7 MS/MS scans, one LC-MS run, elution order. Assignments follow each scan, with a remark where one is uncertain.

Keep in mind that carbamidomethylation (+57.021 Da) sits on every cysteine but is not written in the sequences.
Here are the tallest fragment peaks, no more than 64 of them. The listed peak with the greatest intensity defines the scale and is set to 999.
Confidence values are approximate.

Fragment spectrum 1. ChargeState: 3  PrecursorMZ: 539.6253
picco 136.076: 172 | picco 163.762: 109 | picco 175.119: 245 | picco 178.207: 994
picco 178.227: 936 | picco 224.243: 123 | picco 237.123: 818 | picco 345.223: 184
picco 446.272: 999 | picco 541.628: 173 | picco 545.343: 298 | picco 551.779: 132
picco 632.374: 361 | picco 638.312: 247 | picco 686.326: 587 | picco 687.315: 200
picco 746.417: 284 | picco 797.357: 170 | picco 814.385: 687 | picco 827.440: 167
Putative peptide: EK[GG]VVEATNSVTAVR
Conf.: 0.90
Other possibilities: -
Annotated peaks: y_1 (175.119), y_3 (345.223), y_4 (446.272), y_5 (545.343), y_6 (632.374), y_7 (746.417)

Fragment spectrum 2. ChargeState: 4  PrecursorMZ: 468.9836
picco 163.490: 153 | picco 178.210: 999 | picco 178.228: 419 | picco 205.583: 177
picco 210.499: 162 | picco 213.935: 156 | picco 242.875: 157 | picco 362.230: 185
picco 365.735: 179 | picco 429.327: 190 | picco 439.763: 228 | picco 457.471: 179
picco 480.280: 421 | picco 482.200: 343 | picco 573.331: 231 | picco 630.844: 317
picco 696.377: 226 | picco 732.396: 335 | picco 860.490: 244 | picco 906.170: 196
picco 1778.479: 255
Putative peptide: HESQMDSVVKDLK[GG]DK
Conf.: 0.55
Other possibilities: HESQMDSVVKDLKDK[GG] (0.20); HESQMDSVVK[GG]DLKDK (0.15)
Annotated peaks (first sequence): y_7 2+ (480.280), b_4 (482.200), y_9 2+ (573.331), y_10 2+ (630.844), y_5 (732.396), y_6 (860.490)

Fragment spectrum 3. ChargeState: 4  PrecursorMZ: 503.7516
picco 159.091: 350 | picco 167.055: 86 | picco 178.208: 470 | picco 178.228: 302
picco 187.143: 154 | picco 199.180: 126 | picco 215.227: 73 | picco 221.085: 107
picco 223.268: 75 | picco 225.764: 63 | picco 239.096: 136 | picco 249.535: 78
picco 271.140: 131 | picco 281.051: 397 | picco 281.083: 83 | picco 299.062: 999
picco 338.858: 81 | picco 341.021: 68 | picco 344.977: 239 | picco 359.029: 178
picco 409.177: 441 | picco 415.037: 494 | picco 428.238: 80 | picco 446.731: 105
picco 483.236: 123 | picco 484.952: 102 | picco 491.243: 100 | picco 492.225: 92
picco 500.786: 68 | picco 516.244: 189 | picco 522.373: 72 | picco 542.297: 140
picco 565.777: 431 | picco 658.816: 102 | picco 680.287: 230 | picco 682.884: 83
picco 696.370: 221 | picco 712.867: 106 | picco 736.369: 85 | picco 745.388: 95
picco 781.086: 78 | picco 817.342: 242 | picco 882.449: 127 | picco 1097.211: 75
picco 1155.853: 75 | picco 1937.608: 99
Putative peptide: LK[GG]GEPGWVTIHGMAGCGK
Conf.: 0.90
Other possibilities: -
Annotated peaks: Imm-W (159.091), y_8 2+ (409.177), y_5 (492.225), y_10 2+ (516.244), b_4 (542.297), y_11 2+ (565.777), y_12 2+ (658.816), y_7 (680.287), b_6 (696.370), y_8 (817.342), b_7 (882.449)

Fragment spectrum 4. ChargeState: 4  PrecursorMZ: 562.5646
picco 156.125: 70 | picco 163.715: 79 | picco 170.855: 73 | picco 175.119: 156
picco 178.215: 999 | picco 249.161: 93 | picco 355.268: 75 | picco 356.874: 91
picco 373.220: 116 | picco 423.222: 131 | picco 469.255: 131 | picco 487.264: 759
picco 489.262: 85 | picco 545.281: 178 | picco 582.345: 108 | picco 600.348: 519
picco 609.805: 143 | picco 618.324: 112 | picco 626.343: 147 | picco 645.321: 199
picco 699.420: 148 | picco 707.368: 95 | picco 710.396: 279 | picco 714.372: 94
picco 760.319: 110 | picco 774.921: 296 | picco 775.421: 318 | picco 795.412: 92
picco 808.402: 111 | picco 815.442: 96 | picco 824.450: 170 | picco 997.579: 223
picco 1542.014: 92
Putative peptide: KLLSK[GG]EPSPPIDEVINTPR
Conf.: 0.60
Other possibilities: K[GG]LLSKEPSPPIDEVINTPR (0.30)
Annotated peaks (first sequence): y_1 (175.119), b_3 (355.268), y_3 (373.220), PPID internal (423.222), y_4-H2O (469.255), y_4 (487.264), y_5-H2O (582.345), y_5 (600.348), y_6 (699.420), b_12 2+ (710.396), b_13 2+ (774.921), b_13 2+ isotope (775.421), b_14-H2O 2+ (815.442), b_14 2+ (824.450), b_8 (997.579)

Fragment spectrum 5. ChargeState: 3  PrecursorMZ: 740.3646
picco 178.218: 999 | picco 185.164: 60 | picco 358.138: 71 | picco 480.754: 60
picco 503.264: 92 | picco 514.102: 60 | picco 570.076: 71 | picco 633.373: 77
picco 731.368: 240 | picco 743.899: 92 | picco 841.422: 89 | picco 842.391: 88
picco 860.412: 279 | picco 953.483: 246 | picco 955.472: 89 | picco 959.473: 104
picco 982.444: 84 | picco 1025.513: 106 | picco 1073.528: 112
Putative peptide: LK[GG]WM[Oxidation]QSELNVEEVVNDR
Conf.: 0.90
Other possibilities: -
Annotated peaks: y_4 (503.264), y_6 (731.368), y_7-H2O (842.391), y_7 (860.412), y_8 (959.473), y_9 (1073.528)

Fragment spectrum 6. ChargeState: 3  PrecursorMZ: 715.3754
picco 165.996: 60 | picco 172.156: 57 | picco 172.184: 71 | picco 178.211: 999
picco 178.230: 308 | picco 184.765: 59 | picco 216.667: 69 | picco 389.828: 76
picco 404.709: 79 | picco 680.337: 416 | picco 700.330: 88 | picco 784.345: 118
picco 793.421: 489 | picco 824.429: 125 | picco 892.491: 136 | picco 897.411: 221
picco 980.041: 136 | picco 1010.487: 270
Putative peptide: ADPSHFELLK[GG]VLGQGSFGK
Conf.: 0.90
Other possibilities: -
Annotated peaks: y_7 (680.337), y_8 (793.421), y_9 (892.491), b_8 (897.411), b_9 (1010.487)

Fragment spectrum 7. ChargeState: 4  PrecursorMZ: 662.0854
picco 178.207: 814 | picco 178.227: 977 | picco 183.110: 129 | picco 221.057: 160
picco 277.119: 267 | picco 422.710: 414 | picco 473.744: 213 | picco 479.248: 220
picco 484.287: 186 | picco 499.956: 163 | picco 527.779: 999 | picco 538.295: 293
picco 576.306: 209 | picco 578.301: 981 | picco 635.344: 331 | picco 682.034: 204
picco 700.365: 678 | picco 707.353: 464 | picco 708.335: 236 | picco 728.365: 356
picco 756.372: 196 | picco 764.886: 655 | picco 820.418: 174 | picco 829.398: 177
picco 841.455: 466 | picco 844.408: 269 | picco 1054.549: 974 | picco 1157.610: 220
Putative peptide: GSNVK[GG]GAIFEEMLTPLHMSQSVR
Conf.: 0.99
Other possibilities: -
Annotated peaks: FE internal (277.119), y_7 2+ (422.710), y_8 2+ (479.248), K[GG]GAI internal (484.287), y_9 2+ (527.779), y_5 (576.306), y_10 2+ (578.301), y_12 2+ (700.365), y_6 (707.353), b_7 (728.365), y_13-NH3 2+ (756.372), y_13 2+ (764.886), y_14 2+ (829.398), b_8 (841.455), y_7 (844.408), y_9 (1054.549)

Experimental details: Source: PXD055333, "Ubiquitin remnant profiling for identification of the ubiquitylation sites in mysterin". Species of origin: Homo sapiens. Experimental condition: strain: HEK293T; material: cells; extract: K-ε-GG ubiquitin remnant peptide enrichment. Proteins were proteolysed with trypsin. Recorded with HCD fragmentation (instrument: Orbitrap Fusion Lumos).